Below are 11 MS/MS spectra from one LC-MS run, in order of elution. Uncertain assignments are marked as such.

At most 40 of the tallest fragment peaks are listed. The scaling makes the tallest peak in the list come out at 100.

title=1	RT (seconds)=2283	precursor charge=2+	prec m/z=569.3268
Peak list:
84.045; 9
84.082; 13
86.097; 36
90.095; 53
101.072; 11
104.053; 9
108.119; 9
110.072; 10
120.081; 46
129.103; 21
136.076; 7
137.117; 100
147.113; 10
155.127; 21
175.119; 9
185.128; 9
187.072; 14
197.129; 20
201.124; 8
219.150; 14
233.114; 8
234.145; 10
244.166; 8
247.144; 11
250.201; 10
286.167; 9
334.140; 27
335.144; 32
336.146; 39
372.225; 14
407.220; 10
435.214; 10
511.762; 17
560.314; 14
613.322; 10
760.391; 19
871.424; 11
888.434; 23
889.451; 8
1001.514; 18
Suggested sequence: K(+8.01)LQFAQQMK(+8.01) [95%]
Modifications: a heavy SILAC label on K1 and a heavy SILAC label on K9; Calculated mass: 1136.6347 Da; Share of listed intensity explained: 42%; Bonds covered: 5 of 8; Taxon: Drosophila melanogaster
Peak assignments:
m/z 84.045: imm Q-NH3
m/z 86.097: imm L/I
m/z 101.072: imm Q
m/z 104.053: imm M
m/z 120.081: imm F
m/z 137.117: y1-H2O
m/z 155.127: y1
m/z 250.201: b2
m/z 286.167: y2
m/z 560.314: p-H2O^2
m/z 613.322: y5
m/z 760.391: y6
m/z 871.424: y7-NH3

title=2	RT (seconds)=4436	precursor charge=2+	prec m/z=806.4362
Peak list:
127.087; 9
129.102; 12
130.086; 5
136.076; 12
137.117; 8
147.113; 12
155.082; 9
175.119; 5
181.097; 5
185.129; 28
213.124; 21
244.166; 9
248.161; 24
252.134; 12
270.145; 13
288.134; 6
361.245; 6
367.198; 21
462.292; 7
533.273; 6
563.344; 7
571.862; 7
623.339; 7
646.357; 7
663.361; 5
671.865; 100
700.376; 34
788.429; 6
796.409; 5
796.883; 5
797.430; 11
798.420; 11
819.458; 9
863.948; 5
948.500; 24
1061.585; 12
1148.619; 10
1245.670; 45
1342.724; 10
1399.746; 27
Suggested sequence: (+26.02)-VSGPPSLEQQTTITK [60%]
Peak assignments:
m/z 127.087: GP-CO internal
m/z 129.102: y1-H2O
m/z 130.086: y1-NH3
m/z 147.113: y1
m/z 155.082: GP internal
m/z 185.129: a2
m/z 213.124: b2
m/z 248.161: y2
m/z 252.134: b3-H2O
m/z 270.145: b3
m/z 361.245: y3
m/z 367.198: b4
m/z 462.292: y4
m/z 533.273: b6-H2O
m/z 563.344: y5
m/z 623.339: y11^2
m/z 646.357: b7-H2O
m/z 671.865: y12^2
m/z 700.376: y13^2
m/z 797.430: p-H2O^2
m/z 819.458: y7
m/z 948.500: y8
m/z 1061.585: y9
m/z 1148.619: y10
m/z 1245.670: y11
m/z 1342.724: y12
m/z 1399.746: y13

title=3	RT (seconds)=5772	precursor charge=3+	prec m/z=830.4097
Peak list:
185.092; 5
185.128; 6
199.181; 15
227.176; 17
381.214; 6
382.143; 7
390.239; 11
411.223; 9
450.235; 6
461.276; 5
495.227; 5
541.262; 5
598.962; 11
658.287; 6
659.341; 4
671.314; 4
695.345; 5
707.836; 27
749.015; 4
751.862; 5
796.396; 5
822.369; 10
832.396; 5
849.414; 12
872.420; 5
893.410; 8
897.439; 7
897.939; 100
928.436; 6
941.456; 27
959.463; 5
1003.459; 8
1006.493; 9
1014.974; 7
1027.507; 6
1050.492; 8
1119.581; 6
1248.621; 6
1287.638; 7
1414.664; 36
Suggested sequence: LLYAM(+15.99)SPPSVPQTEYHTFPER(+10.01) [99%]
Modifications: oxidation on M5 and a heavy SILAC label on R21; Calculated mass: 2488.1972 Da; Share of listed intensity explained: 73%; Bonds covered: 12 of 20; Taxon: Drosophila melanogaster
Peak assignments:
m/z 185.092: SP internal
m/z 185.128: y1
m/z 199.181: a2
m/z 227.176: b2
m/z 381.214: PPSV internal
m/z 382.143: YAM(+15.99) internal
m/z 390.239: b3
m/z 411.223: y3
m/z 461.276: b4
m/z 495.227: LYAM(+15.99) internal
m/z 541.262: y4-NH3
m/z 659.341: y5
m/z 695.345: b6
m/z 707.836: y11^2
m/z 796.396: y6
m/z 849.414: y14^2
m/z 897.939: y15^2
m/z 941.456: y16^2
m/z 959.463: y7
m/z 1014.974: y17^2
m/z 1050.492: y18^2
m/z 1414.664: y11

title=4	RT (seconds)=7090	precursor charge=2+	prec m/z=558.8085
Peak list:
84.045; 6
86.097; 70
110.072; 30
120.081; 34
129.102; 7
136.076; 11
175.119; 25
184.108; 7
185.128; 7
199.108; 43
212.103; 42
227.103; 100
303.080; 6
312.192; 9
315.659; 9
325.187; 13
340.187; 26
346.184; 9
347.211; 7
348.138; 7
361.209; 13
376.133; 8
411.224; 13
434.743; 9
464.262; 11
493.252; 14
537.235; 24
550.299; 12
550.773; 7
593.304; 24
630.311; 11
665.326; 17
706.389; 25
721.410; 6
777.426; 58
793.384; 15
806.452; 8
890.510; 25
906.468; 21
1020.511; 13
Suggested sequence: (+26.02)-EAIAIEAFAR [90%]
Modifications: an acetaldehyde adduct on the N-terminus; Calculated mass: 1115.5975 Da; Share of listed intensity explained: 59%; Bonds covered: 6 of 9; Taxon: Drosophila melanogaster
Peak assignments:
m/z 84.045: imm E-H2O
m/z 86.097: imm L/I
m/z 120.081: imm F
m/z 175.119: y1
m/z 185.128: AI internal
m/z 199.108: a2
m/z 227.103: b2
m/z 312.192: a3
m/z 340.187: b3
m/z 411.224: b4
m/z 464.262: y4
m/z 593.304: y5
m/z 706.389: y6
m/z 777.426: y7
m/z 890.510: y8

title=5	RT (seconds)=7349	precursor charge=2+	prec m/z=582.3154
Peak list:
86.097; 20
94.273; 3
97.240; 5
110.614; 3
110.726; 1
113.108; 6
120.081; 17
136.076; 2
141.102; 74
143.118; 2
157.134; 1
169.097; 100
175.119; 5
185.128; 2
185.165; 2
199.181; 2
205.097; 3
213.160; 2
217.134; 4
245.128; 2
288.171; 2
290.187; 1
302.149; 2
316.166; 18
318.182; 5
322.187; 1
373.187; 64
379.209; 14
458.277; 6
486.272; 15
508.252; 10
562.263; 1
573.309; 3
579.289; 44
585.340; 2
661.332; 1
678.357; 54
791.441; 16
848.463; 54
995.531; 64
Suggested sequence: (+26.02)-AAFGLVAEGFR [90%]
Modifications: an acetaldehyde adduct on the N-terminus; Calculated mass: 1162.6135 Da; Share of listed intensity explained: 94%; Bonds covered: 9 of 10; Taxon: Drosophila melanogaster
Peak assignments:
m/z 86.097: imm L/I
m/z 120.081: imm F
m/z 141.102: a2
m/z 169.097: b2
m/z 175.119: y1
m/z 185.165: LV-CO internal
m/z 205.097: FG internal
m/z 213.160: LV internal
m/z 288.171: a3
m/z 316.166: b3
m/z 318.182: FGL internal
m/z 322.187: y2
m/z 373.187: b4
m/z 379.209: y3
m/z 458.277: a5
m/z 486.272: b5
m/z 508.252: y4
m/z 562.263: y5-NH3
m/z 573.309: p-H2O^2
m/z 579.289: y5
m/z 585.340: b6
m/z 661.332: y6-NH3
m/z 678.357: y6
m/z 791.441: y7
m/z 848.463: y8
m/z 995.531: y9

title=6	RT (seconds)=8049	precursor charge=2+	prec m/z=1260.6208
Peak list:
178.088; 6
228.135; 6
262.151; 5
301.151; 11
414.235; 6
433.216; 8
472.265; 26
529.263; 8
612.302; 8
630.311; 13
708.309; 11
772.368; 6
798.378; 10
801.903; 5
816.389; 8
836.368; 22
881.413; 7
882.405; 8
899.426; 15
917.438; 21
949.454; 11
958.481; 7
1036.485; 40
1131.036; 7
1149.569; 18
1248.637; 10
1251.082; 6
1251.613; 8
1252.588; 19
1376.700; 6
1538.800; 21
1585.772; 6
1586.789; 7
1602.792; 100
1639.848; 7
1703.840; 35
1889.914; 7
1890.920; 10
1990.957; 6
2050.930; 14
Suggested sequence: SVNLDTWTPEQVISLQQM(+15.99)GNSR as its M+1 isotope [99%]
Modifications: oxidation on M18; Calculated mass: 2518.2122 Da; Share of listed intensity explained: 79%; Bonds covered: 15 of 21
Peak assignments:
m/z 228.135: NL internal
m/z 262.151: y2
m/z 301.151: b3
m/z 414.235: b4
m/z 433.216: y4
m/z 529.263: b5
m/z 612.302: b6-H2O
m/z 630.311: b6
m/z 708.309: y6
m/z 772.368: y7-CH4SO
m/z 798.378: b7-H2O
m/z 801.903: y14^2
m/z 816.389: b7
m/z 836.368: y7
m/z 899.426: b8-H2O
m/z 917.438: b8
m/z 949.454: y8
m/z 1036.485: y9
m/z 1149.569: y10
m/z 1248.637: y11
m/z 1376.700: y12
m/z 1538.800: y14-CH4SO
m/z 1585.772: y14-NH3
m/z 1602.792: y14
m/z 1639.848: y15-CH4SO
m/z 1703.840: y15
m/z 1889.914: y16
m/z 1890.920: y16+i
m/z 1990.957: y17

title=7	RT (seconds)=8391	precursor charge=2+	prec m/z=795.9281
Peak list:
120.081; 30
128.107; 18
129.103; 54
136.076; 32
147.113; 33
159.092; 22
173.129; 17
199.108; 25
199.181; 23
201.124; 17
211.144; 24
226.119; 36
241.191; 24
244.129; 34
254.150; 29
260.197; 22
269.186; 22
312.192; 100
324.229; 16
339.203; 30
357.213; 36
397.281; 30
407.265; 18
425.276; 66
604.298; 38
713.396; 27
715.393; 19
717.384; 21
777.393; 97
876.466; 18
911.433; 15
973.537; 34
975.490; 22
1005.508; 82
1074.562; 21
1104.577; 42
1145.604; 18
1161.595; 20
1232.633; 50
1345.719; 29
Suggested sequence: DKLSAVDWDLWLK as its M+2 isotope [99%]
Modifications: none; Calculated mass: 1587.8297 Da; Share of listed intensity explained: 31%; Bonds covered: 7 of 12
Peak assignments:
m/z 129.103: y1-H2O
m/z 147.113: y1
m/z 159.092: imm W
m/z 226.119: b2-H2O
m/z 244.129: b2
m/z 260.197: y2
m/z 339.203: b3-H2O
m/z 357.213: b3
m/z 975.490: y7
m/z 1074.562: y8
m/z 1145.604: y9
m/z 1232.633: y10
m/z 1345.719: y11

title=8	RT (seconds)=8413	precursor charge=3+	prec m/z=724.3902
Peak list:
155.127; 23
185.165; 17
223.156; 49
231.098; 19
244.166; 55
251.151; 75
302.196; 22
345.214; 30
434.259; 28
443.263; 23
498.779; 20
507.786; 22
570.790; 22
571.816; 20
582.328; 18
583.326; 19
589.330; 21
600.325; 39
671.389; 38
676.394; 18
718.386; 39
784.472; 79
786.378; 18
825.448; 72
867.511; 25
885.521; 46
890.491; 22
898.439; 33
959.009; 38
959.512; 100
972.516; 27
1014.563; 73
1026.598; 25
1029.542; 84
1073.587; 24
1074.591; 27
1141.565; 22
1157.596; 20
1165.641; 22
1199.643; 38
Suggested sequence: (+26.02)-LFRDILTEQGFTEIHTPK [75%]
Peak assignments:
m/z 223.156: IH-CO internal
m/z 231.098: TE internal
m/z 244.166: y2
m/z 251.151: IH internal
m/z 345.214: y3
m/z 434.259: b7-H2O^2
m/z 443.263: b7^2
m/z 498.779: b8-H2O^2
m/z 507.786: b8^2
m/z 570.790: y10-NH3^2
m/z 571.816: b9^2
m/z 600.325: b10^2
m/z 671.389: b5
m/z 718.386: p-H2O^3
m/z 784.472: b6
m/z 825.448: y7
m/z 867.511: b7-H2O
m/z 885.521: b7
m/z 972.516: y8
m/z 1014.563: b8
m/z 1029.542: y9
m/z 1157.596: y10
m/z 1199.643: b10

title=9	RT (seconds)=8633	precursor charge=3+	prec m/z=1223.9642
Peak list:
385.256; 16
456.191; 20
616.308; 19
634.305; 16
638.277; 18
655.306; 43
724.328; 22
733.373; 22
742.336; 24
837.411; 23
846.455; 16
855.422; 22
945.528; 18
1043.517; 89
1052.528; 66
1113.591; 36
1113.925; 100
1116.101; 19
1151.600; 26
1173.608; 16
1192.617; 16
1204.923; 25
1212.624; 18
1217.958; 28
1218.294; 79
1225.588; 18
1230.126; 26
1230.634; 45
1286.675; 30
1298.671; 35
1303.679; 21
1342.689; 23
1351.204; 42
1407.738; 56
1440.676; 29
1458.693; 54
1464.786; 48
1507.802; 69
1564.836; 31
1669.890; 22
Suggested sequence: TDNPNLSIIEINDNSIKEEDLEKVVLVEGDSVK as its M+1 isotope [90%]
Modifications: none; Calculated mass: 3667.8680 Da; Share of listed intensity explained: 61%; Bonds covered: 12 of 32; Taxon: Drosophila melanogaster
Peak assignments:
m/z 634.305: y6
m/z 638.277: b6-NH3
m/z 655.306: b6
m/z 724.328: b7-H2O
m/z 733.373: y7
m/z 742.336: b7
m/z 837.411: b8-H2O
m/z 846.455: y8
m/z 855.422: b8
m/z 945.528: y9
m/z 1113.591: y30^3
m/z 1113.925: y30^3+i
m/z 1151.600: y31^3
m/z 1192.617: b11-H2O
m/z 1217.958: p-NH3^3
m/z 1218.294: p-NH3^3+i
m/z 1230.126: y22^2
m/z 1230.634: y22^2+i
m/z 1286.675: y23^2
m/z 1342.689: y24-NH3^2
m/z 1351.204: y24^2
m/z 1407.738: y25^2
m/z 1507.802: y27^2
m/z 1669.890: y30^2

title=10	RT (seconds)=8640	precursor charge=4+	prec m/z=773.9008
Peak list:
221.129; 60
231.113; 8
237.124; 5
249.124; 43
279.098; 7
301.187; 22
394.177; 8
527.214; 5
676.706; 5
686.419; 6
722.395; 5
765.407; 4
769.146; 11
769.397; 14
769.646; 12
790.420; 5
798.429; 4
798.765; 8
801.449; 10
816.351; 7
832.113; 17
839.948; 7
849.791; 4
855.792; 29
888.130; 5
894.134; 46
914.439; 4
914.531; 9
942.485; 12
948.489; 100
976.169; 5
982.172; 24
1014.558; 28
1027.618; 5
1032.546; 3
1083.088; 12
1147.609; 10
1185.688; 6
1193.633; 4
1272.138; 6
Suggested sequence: FTYDATVEHPSELTALMSALIDKKEPGK as its M+1 isotope [99%]
Modifications: none; Calculated mass: 3090.5584 Da; Share of listed intensity explained: 89%; Bonds covered: 15 of 27
Peak assignments:
m/z 221.129: a2
m/z 231.113: b2-H2O
m/z 249.124: b2
m/z 279.098: YD internal
m/z 301.187: y3
m/z 394.177: b3-H2O
m/z 527.214: b4
m/z 676.706: y19^3
m/z 686.419: y6
m/z 722.395: y20^3
m/z 765.407: y21^3
m/z 769.146: p-H2O^4
m/z 769.397: p-NH3^4
m/z 769.646: p-NH3^4+i
m/z 798.429: y22^3
m/z 798.765: y22^3+i
m/z 801.449: y7
m/z 832.113: y23^3
m/z 855.792: y24^3
m/z 894.134: y25^3
m/z 914.531: y8
m/z 948.489: y26^3
m/z 982.172: y27^3
m/z 1014.558: y19^2
m/z 1027.618: y9
m/z 1083.088: y20^2
m/z 1147.609: y21^2
m/z 1185.688: y11

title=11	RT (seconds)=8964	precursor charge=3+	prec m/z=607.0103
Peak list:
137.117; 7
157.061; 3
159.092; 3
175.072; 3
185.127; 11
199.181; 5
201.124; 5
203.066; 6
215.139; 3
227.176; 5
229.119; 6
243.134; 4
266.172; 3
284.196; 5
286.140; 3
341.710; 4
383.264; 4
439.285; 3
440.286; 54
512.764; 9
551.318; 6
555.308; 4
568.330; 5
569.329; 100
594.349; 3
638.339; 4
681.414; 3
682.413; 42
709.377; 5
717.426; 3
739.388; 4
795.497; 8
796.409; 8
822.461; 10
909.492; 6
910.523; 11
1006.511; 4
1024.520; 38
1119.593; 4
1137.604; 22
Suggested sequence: SDLK(+8.01)WTGLDLIEGVVR(+10.01) [99%]
Modifications: a heavy SILAC label on K4 and a heavy SILAC label on R16; Calculated mass: 1818.0006 Da; Share of listed intensity explained: 89%; Bonds covered: 12 of 15; Taxon: Drosophila melanogaster
Peak assignments:
m/z 159.092: imm W
m/z 175.072: a2
m/z 185.127: y1
m/z 199.181: LI-CO internal
m/z 201.124: DL-CO internal
m/z 203.066: b2
m/z 215.139: IE-CO internal
m/z 227.176: LI internal
m/z 229.119: DL internal
m/z 243.134: IE internal
m/z 284.196: y2
m/z 286.140: GLD internal
m/z 341.710: y6^2
m/z 383.264: y3
m/z 440.286: y4
m/z 512.764: b9^2
m/z 551.318: y5-H2O
m/z 569.329: y5
m/z 638.339: b5
m/z 682.413: y6
m/z 739.388: b6
m/z 795.497: y7
m/z 796.409: b7
m/z 909.492: b8
m/z 910.523: y8
m/z 1006.511: b9-H2O
m/z 1024.520: b9
m/z 1119.593: b10-H2O
m/z 1137.604: b10

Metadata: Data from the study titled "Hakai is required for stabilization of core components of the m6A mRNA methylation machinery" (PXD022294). Species of origin: Drosophila melanogaster. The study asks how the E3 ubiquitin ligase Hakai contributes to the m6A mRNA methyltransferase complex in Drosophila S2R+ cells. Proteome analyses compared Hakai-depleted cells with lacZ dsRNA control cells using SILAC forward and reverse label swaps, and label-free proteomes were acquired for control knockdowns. Recorded for this sample: strain: S2R+; material: cells; silac mix: Hakai knockdown (heavy) vs lacZ control knockdown (light), forward. The protease here was trypsin. Data were collected with HCD fragmentation on Q Exactive Plus.